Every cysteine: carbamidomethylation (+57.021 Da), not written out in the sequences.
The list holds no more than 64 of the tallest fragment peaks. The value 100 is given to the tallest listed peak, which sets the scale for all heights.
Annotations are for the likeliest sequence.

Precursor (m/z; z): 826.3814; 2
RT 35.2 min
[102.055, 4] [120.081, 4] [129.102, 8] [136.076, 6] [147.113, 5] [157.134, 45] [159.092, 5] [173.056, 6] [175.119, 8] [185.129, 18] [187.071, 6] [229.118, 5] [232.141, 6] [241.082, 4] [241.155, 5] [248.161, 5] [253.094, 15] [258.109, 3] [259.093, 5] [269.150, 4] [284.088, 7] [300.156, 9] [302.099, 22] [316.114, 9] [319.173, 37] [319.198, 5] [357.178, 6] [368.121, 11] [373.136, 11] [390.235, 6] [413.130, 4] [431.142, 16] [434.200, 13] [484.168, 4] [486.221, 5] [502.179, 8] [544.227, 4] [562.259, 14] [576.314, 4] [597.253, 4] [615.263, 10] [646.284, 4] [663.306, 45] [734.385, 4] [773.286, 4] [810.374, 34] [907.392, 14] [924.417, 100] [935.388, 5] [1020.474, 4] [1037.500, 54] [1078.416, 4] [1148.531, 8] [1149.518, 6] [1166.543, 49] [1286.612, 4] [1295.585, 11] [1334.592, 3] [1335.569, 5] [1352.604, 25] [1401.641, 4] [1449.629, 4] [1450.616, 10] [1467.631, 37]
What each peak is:
102.06 immonium E
120.08 immonium F
157.13 a2
173.06 internal DG
175.12 y1
185.13 b2
187.07 internal GE
229.12 internal ID
232.14 y2
241.08 internal EE-H2O
259.09 internal EE
284.09 internal DGE-H2O
300.16 b3
302.10 internal DGE
316.11 internal GEE
319.17 y3
357.18 b4
431.14 internal DGEE
434.20 y4
486.22 b5
562.26 y5
597.25 b6-H2O
615.26 b6
646.28 y6-NH3
663.31 y6
810.37 y7
907.39 y8-NH3
924.42 y8
1020.47 y9-NH3
1037.50 y9
1148.53 y10-H2O
1149.52 y10-NH3
1166.54 y10
1295.59 y11
1334.59 y12-H2O
1352.60 y12
1449.63 y13-H2O
1450.62 y13-NH3
1467.63 y13
Interpretation: AIDGEEINFTQDSGR, very high
Elemental formula: C68H106N20O28 | Backbone bonds with an ion: 13 of 14 | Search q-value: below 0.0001 | Source protein: TerD domain-containing protein (CUB97_09265, A0A2M8MAZ9) | Position in protein: 116-130 | Species: Prevotella intermedia | Measured neutral mass: 1650.748 Da | Residues whose order the peaks leave open: A1-I2
Probably mixed in: DHDYNQFSAWAATK (2+, m/z 827.37): y1 147.11, y2 248.16, b2 253.09, y3 319.20, b3 368.12, y4 390.24, y5 576.31, y7 734.39, b6 773.29, b9 1078.42, y11 1286.61, y12 1401.64

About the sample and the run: organism=Prevotella intermedia ATCC 25611 = DSM 20706. Sample details: strain: ATCC 25611. The proteins underwent trypsin digestion. The experiment used Orbitrap Fusion Lumos as its mass spectrometer.